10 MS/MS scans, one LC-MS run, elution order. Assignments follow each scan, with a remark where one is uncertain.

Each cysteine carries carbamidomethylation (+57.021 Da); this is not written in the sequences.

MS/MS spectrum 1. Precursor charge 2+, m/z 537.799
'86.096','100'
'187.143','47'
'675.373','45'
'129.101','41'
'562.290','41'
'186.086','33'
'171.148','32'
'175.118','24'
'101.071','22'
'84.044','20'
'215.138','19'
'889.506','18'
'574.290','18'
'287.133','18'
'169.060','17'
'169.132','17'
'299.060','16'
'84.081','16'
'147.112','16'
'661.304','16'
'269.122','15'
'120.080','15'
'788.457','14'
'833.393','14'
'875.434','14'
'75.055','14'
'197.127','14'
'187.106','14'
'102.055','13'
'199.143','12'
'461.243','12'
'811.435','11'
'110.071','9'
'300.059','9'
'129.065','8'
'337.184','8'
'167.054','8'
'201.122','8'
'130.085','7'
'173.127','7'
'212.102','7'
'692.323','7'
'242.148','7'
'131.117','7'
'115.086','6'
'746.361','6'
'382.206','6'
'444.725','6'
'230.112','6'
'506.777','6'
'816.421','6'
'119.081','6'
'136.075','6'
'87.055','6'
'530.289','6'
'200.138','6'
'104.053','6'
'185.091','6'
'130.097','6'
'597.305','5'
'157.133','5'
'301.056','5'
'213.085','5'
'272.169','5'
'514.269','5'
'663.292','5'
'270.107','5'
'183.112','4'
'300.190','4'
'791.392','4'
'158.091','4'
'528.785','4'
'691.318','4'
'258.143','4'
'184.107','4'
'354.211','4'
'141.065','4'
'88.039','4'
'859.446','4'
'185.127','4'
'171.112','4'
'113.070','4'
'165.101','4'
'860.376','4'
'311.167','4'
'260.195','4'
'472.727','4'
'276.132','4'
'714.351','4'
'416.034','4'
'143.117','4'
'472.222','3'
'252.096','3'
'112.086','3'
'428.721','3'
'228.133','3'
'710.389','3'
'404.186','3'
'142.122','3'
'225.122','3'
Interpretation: QGTIGIMNIK (prob. 75%)
Fragment annotation: immonium Q-NH3 at 84.044; immonium K-NH3 at 84.081; immonium L/I at 86.096; immonium N at 87.055; a1+ at 101.071; immonium M at 104.053; y1-H2O+ at 129.101; y1-NH3+ at 130.085; y1+ at 147.112; a2+ at 158.091; b2-NH3+ at 169.060; b2+ at 186.086; y2+ at 260.195; b3-H2O+ at 269.122; b3-NH3+ at 270.107; b3+ at 287.133; b4-H2O+ at 382.206; y7+ at 788.457; y8+ at 889.506

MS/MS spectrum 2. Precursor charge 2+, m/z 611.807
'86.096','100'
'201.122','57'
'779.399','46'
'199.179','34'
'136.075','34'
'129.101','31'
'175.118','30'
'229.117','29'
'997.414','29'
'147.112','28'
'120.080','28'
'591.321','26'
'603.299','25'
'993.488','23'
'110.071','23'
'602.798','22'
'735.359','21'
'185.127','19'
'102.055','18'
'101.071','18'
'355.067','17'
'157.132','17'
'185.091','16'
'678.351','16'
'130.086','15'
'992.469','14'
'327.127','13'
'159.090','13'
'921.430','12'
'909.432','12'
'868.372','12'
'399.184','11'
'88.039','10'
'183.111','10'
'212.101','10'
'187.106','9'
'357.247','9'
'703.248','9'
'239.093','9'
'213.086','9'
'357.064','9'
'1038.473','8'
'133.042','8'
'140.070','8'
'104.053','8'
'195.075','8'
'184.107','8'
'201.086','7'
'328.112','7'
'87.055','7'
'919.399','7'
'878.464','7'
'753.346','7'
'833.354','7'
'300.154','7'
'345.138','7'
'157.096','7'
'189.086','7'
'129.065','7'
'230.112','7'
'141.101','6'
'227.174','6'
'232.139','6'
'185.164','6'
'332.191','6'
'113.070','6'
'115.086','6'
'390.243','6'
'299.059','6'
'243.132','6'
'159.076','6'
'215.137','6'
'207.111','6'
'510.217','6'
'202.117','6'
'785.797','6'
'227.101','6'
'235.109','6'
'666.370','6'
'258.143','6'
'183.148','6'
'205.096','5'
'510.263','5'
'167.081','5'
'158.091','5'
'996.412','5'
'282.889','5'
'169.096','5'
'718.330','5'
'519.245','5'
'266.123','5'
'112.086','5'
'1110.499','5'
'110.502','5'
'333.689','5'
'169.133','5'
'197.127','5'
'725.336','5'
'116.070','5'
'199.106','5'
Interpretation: QTDVTSPYVGR (prob. 99%)
Fragment annotation: immonium D at 88.039; a1+ at 101.071; immonium R-NH3 at 112.086; immonium Y at 136.075; y1-NH3+ at 158.091; y1+ at 175.118; a2+ at 202.117; b2-H2O+ at 212.101; b2-NH3+ at 213.086; b2+ at 230.112; y2+ at 232.139; b3-H2O+ at 327.127; b3-NH3+ at 328.112; b3+ at 345.138; y5+ at 591.321; prec-H2O++ at 602.798; prec-H2O++ M+1 at 603.299; y6+ at 678.351; y7+ at 779.399; y8+ at 878.464; y9+ at 993.488

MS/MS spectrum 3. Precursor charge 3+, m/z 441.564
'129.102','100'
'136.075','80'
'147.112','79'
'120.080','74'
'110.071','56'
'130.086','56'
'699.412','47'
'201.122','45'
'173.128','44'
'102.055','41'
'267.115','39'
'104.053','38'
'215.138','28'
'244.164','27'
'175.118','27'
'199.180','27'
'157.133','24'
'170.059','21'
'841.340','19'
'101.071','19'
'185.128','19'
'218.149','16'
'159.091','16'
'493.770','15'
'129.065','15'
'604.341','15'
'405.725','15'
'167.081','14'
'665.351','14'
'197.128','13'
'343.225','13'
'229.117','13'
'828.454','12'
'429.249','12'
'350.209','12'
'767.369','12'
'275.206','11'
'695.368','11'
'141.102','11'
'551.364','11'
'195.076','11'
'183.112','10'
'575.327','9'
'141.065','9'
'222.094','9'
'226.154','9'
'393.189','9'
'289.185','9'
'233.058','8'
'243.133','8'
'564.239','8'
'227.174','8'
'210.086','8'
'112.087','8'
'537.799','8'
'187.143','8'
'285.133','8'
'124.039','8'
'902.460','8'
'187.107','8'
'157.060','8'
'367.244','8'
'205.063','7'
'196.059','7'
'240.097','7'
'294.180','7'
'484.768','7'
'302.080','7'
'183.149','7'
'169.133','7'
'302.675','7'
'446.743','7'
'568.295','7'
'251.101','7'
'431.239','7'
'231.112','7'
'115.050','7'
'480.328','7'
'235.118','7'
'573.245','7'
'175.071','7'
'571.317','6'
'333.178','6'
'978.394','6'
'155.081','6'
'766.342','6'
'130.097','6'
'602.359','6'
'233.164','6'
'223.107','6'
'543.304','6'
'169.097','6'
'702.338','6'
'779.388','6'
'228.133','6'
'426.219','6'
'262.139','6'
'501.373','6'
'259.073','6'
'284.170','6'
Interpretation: MYSIEPADRLK (prob. 90%)
Fragment annotation: immonium E at 102.055; immonium M at 104.053; immonium R-NH3 at 112.087; y1-H2O+ at 129.102; y1-NH3+ at 130.086; immonium Y at 136.075; y1+ at 147.112; a2+ at 267.115; y6++ at 350.209; y7-H2O++ at 405.725; y5+ at 602.359; y6+ at 699.412; y7+ at 828.454

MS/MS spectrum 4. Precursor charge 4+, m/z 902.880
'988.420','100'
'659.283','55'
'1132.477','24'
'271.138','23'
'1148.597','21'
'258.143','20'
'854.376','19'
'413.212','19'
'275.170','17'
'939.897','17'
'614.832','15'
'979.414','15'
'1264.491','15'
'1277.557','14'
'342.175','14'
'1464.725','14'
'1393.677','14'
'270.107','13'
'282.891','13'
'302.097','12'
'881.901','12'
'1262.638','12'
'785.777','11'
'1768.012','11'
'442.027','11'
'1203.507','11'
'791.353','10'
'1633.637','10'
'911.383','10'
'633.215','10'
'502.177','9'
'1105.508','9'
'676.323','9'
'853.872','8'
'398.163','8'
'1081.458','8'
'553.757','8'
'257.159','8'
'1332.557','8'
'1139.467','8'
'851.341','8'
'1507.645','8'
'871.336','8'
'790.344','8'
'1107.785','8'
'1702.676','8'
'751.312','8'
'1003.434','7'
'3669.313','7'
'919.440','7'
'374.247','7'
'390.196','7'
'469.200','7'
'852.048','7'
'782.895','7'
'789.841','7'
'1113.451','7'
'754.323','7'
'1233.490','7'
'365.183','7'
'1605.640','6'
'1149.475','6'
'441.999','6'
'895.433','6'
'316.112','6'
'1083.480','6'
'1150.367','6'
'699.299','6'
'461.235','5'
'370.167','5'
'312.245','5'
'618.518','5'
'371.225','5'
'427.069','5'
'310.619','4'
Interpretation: GDVDDMEKIEAEDGEPGDQATEGDADKDTNADQK (prob. 99%)
Fragment annotation: y2-H2O+ at 257.159; y2-NH3+ at 258.143; int. PGD at 270.107; y2+ at 275.170; int. EDG at 302.097; int. AED at 316.112; int. EKI at 371.225; y3+ at 390.196; int. PGDQ at 398.163; y4+ at 461.235; int. PGDQA at 469.200; b5+ at 502.177; b6+ at 633.215; y19+++ at 659.283; y6+ at 676.323; y14++ at 754.323; y15++ at 789.841; y15++ M+1 at 790.344; y7+ at 791.353; y16++ at 853.872; y17++ at 911.383; y8+ at 919.440; y18++ at 939.897; y19-H2O++ at 979.414; y19++ at 988.420; b9+ at 1003.434; y21++ at 1081.458; y10+ at 1105.508; b10+ at 1132.477; b11+ at 1203.507; y12+ at 1277.557; b12+ at 1332.557; y14+ at 1507.645; b15+ at 1633.637

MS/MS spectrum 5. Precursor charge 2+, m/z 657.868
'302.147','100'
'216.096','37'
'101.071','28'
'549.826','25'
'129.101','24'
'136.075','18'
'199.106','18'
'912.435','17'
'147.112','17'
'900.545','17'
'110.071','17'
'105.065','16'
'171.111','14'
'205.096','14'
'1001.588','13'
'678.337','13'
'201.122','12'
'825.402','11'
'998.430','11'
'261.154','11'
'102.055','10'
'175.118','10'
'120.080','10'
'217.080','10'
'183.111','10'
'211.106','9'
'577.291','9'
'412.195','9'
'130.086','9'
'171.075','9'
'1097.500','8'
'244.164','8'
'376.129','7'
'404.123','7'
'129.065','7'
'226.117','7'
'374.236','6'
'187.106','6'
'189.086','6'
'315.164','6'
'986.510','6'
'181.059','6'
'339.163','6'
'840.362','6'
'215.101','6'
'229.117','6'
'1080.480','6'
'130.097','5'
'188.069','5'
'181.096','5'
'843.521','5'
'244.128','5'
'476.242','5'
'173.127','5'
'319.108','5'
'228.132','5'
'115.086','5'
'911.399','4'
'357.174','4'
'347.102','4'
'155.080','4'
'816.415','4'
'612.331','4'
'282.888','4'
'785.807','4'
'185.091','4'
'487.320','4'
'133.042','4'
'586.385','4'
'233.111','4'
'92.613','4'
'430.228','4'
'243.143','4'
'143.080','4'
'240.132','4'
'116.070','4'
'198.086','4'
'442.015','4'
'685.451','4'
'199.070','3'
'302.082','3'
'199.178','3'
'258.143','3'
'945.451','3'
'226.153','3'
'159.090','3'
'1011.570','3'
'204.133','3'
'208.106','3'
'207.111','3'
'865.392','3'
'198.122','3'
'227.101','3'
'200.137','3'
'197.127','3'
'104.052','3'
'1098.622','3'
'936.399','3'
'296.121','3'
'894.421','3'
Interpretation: TDPTGGTVVLLNK (prob. 99%)
Fragment annotation: y1-H2O+ at 129.101; y1-NH3+ at 130.086; y1+ at 147.112; a2+ at 189.086; b2-H2O+ at 199.070; b2+ at 217.080; y2-H2O+ at 243.143; y2-NH3+ at 244.128; y2+ at 261.154; b3-H2O+ at 296.121; y3+ at 374.236; y4+ at 487.320; y11++ at 549.826; y5+ at 586.385; y6+ at 685.451; y8+ at 843.521; y9+ at 900.545; y10+ at 1001.588

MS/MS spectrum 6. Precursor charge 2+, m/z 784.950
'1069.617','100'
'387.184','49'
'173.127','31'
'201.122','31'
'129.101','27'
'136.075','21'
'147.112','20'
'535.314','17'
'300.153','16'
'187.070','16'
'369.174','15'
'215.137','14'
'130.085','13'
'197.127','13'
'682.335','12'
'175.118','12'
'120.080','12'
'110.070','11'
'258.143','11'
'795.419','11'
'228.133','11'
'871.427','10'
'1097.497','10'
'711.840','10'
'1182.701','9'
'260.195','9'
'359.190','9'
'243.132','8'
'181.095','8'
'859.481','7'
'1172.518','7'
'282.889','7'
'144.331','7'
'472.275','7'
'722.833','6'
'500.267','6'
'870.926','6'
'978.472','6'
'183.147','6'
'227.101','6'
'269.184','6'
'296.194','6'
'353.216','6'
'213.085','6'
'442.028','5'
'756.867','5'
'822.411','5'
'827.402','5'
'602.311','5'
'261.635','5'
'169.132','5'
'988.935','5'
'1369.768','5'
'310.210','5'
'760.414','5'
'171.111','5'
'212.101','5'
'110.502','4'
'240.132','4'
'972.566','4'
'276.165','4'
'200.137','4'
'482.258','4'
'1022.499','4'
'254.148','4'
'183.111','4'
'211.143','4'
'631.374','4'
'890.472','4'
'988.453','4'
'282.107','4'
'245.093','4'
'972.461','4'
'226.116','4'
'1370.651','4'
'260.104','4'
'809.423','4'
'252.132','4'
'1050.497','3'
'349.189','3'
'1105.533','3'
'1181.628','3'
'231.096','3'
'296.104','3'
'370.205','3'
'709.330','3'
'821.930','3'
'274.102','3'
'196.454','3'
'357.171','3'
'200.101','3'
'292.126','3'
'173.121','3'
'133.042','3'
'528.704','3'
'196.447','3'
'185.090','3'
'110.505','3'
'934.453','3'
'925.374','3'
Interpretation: SLGEIPIVENEIKK (prob. 98%)
Fragment annotation: y1-H2O+ at 129.101; y1-NH3+ at 130.085; y1+ at 147.112; a2+ at 173.127; b2-H2O+ at 183.111; b2+ at 201.122; b3-H2O+ at 240.132; b3+ at 258.143; int. LGE at 300.153; int. PIV at 310.210; int. NEI at 357.171; a4+ at 359.190; b4-H2O+ at 369.174; b4+ at 387.184; a5+ at 472.275; b5-H2O+ at 482.258; b5+ at 500.267; y9++ at 535.314; y5+ at 631.374; int. PIVENE at 682.335; y6+ at 760.414; y7+ at 859.481; y8+ at 972.566; y9+ at 1069.617; y10+ at 1182.701

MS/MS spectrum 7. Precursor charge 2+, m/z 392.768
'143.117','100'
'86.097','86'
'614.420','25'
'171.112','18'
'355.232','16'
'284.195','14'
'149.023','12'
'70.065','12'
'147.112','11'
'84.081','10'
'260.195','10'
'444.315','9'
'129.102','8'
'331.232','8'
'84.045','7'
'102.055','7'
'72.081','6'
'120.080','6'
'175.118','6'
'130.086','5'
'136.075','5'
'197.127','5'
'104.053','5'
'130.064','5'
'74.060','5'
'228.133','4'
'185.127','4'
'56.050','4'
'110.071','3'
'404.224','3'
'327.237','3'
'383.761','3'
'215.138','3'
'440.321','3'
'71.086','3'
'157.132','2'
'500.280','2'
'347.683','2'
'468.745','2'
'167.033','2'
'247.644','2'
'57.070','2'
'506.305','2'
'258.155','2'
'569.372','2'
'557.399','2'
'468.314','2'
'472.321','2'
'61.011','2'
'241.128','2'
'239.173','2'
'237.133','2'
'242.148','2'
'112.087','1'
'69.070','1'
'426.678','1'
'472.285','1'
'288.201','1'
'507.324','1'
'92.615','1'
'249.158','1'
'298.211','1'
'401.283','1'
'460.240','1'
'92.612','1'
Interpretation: GLGILALK (prob. 99%)
Fragment annotation: immonium K-NH3 at 84.081; immonium L/I at 86.097; y1-H2O+ at 129.102; y1-NH3+ at 130.086; a2+ at 143.117; y1+ at 147.112; int. LA-CO at 157.132; b2+ at 171.112; int. LA at 185.127; b3+ at 228.133; y2+ at 260.195; int. LGI at 284.195; int. ILA at 298.211; y3+ at 331.232; int. GILA at 355.232; prec-H2O++ at 383.761; y4+ at 444.315; b6-H2O+ at 507.324; y5+ at 557.399; y6+ at 614.420

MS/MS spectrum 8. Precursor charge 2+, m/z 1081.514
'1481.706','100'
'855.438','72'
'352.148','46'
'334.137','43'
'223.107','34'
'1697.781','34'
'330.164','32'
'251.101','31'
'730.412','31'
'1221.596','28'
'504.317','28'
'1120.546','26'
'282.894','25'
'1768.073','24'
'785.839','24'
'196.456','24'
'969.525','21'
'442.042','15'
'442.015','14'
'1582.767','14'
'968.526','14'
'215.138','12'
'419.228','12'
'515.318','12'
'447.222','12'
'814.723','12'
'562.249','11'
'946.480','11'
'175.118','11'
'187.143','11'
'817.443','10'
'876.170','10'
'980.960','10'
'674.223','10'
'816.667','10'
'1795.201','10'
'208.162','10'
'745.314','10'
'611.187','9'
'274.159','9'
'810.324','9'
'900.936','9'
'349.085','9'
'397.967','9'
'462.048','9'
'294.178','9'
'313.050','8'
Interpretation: SYTIDTPYTSSESPEPFLK (prob. 99%)
Fragment annotation: int. TI-CO at 187.143; int. TI at 215.138; a2+ at 223.107; b2+ at 251.101; int. TID at 330.164; b3-H2O+ at 334.137; b3+ at 352.148; b4-H2O+ at 447.222; y4+ at 504.317; b5-H2O+ at 562.249; y6+ at 730.412; y7+ at 817.443; y8+ at 946.480; y10+ at 1120.546; y11+ at 1221.596; y13+ at 1481.706; y14+ at 1582.767; y15+ at 1697.781

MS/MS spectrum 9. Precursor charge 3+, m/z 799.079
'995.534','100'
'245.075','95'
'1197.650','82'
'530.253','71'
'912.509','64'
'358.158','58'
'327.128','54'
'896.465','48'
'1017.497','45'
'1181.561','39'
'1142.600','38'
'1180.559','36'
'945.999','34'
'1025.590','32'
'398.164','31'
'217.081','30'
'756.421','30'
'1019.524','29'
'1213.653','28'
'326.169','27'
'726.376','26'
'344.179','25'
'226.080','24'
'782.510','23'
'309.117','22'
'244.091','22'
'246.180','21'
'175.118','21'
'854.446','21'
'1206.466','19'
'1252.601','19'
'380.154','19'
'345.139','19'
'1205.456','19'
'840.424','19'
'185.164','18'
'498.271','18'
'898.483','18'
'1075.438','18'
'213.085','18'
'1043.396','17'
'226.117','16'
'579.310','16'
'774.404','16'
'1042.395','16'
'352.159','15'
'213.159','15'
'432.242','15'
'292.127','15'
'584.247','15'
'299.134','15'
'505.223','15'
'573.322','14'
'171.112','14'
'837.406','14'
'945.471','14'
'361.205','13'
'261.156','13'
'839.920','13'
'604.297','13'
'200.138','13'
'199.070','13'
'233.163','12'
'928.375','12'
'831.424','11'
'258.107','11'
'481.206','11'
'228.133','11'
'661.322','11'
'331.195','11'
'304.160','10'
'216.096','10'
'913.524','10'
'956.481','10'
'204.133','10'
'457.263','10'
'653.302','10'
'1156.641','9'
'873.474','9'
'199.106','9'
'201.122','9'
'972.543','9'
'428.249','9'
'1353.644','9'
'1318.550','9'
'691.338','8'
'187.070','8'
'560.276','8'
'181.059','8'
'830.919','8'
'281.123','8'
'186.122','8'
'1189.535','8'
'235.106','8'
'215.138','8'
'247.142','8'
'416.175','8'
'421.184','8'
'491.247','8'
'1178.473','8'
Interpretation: DELFVLEQSHPQVVLTAANER (prob. 99%)
Fragment annotation: y1+ at 175.118; a2+ at 217.081; b2+ at 245.075; y2+ at 304.160; int. EQS-H2O at 327.128; int. EQS at 345.139; b3+ at 358.158; b4+ at 505.223; y5+ at 560.276; b5+ at 604.297; y6+ at 661.322; y7+ at 774.404; y15-H2O++ at 830.919; y15-H2O++ M+1 at 831.424; y15++ at 839.920; y15++ M+1 at 840.424; y8+ at 873.474; y16++ at 896.465; b17-NH3++ at 945.471; y17++ at 945.999; y9+ at 972.543; y18++ at 1019.524; b10-H2O+ at 1180.559; b10-H2O+ M+1 at 1181.561; y11+ at 1197.650

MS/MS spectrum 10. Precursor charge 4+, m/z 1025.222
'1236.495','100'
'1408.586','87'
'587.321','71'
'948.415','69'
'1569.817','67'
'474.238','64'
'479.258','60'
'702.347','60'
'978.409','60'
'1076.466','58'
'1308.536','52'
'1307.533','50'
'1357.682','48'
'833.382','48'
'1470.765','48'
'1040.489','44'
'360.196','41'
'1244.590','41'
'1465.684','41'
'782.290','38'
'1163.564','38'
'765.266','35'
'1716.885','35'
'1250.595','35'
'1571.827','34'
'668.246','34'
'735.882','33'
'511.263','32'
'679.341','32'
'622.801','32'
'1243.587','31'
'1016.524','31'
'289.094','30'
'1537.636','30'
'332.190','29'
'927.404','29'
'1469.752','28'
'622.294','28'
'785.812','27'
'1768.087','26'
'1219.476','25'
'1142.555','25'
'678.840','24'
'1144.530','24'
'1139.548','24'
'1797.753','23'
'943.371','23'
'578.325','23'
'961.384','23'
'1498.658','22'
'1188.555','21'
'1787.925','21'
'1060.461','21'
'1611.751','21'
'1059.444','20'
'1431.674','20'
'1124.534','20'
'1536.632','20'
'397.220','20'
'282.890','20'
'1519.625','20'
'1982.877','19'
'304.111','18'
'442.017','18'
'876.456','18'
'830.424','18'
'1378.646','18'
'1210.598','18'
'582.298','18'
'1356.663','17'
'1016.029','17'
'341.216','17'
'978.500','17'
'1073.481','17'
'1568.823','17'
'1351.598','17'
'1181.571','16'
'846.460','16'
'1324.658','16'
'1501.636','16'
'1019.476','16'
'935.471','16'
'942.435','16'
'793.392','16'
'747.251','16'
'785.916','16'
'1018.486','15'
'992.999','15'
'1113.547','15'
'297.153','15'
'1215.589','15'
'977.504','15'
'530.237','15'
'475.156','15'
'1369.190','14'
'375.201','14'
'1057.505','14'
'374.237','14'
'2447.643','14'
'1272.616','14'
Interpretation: TDSSNYNPVPLWNAGCQIVALNFQTACQDMDLNQGR (prob. 90%)
Fragment annotation: int. AGC at 289.094; b3+ at 304.111; int. QIV at 341.216; y3+ at 360.196; int. LNF at 375.201; int. PLW at 397.220; y4+ at 474.238; int. ACQD at 475.156; int. PLWN at 511.263; int. PLWNA at 582.298; y5+ at 587.321; b6+ at 668.246; y6+ at 702.347; b7-NH3+ at 765.266; b7+ at 782.290; y7+ at 833.382; y8+ at 948.415; b9-NH3+ at 961.384; b9+ at 978.409; y9-NH3+ at 1059.444; y9+ at 1076.466; b11+ at 1188.555; y10-NH3+ at 1219.476; y10+ at 1236.495; y11+ at 1307.533; y11+ M+1 at 1308.536; y12+ at 1408.586; y13-NH3+ at 1519.625; y13+ at 1536.632; y13+ M+1 at 1537.636; y15+ at 1797.753

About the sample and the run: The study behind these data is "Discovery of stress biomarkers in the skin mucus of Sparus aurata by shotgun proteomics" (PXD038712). Source species: Sparus aurata. Skin mucus diluted, solubilised with DTT/EDTA buffer, cleaned up with a 2D clean-up kit, SP3 preparation, trypsin/LysC digestion; nanoLC C18 (50 cm) on Q Exactive, positive DDA top-10 HCD. The digestion used trypsin. The spectra were recorded on Q Exactive.